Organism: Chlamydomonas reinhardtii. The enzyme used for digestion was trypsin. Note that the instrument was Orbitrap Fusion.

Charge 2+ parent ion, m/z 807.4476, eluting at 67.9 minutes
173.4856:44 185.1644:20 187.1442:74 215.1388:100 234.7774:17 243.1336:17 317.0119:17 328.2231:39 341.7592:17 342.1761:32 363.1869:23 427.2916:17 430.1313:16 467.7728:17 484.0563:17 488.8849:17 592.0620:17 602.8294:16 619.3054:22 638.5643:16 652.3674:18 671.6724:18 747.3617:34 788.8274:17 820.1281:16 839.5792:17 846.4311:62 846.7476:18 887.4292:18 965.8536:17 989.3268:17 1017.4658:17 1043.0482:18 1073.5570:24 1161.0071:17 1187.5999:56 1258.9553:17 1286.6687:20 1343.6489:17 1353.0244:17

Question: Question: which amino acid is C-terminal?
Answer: K, lysine.

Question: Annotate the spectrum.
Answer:
a2: 187.1442
b2: 215.1388
b3: 328.2231
internal VNQ: 342.1761
y3: 363.1869
b4: 427.2916
y6: 619.3054
b6-NH3: 652.3674
y7: 747.3617
y8: 846.4311
y10: 1073.5570
y11: 1187.5999
y12: 1286.6687

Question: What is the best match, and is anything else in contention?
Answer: TIIVNQVVQANATDK
Reliability: firm, 99%

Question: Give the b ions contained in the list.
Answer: b2, b3 and b4.

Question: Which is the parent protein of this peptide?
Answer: ATPase ARSA1 (ARSA1, A8JGB0), residues 708 to 722; the same sequence is also encoded elsewhere (other genes: 2).

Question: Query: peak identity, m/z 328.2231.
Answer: Peak m/z 328.2231 -> b3: the first 3 residues (TII), charge 1+.